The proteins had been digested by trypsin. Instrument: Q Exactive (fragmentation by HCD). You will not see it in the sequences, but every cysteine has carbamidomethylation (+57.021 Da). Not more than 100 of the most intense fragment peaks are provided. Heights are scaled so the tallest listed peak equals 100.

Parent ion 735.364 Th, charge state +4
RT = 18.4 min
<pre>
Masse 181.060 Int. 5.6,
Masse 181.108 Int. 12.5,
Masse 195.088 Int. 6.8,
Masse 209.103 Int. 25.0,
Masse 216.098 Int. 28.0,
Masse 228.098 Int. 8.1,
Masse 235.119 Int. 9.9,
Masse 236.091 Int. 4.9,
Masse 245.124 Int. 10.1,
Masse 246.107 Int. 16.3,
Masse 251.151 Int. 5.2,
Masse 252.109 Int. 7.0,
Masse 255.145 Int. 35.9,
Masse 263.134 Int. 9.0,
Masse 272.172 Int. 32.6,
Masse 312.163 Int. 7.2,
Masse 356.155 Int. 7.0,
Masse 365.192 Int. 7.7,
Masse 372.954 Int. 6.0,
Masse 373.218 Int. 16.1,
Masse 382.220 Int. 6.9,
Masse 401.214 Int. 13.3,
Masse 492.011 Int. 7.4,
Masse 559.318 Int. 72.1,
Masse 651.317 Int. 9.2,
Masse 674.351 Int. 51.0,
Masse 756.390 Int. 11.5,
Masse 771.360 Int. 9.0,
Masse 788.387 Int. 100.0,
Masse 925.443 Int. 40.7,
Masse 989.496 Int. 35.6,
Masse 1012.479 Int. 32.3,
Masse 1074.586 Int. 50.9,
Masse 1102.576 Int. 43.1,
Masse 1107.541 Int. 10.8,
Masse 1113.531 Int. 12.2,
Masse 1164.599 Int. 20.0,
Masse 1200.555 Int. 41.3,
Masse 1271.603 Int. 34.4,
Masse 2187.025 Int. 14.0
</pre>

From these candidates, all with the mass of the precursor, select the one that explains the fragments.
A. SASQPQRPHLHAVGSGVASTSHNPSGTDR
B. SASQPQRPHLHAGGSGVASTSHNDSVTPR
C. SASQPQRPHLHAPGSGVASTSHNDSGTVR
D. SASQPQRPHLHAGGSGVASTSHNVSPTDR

Choice B, SASQPQRPHLHAGGSGVASTSHNDSVTPR.

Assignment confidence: high
Peak labels: 272.172 is y2, 373.218 is y3, 559.318 is y5, 674.351 is y6, 788.387 is y7, 925.443 is y8, 1012.479 is y9, 1113.531 is y10, 1200.555 is y11, 1271.603 is y12, 246.107 is b3, 989.496 is b9, 1102.576 is b10, 756.390 is b15^2, 255.145 is y2-NH3, 771.360 is y7-NH3, 228.098 is b3-H2O, 356.155 is b4-H2O, 1074.586 is a10, 181.108 is internal HA-CO, 209.103 is internal HA, 216.098 is internal SQ, 235.119 is internal PH, 251.151 is internal HL, 252.109 is internal HN, 382.220 is internal PQR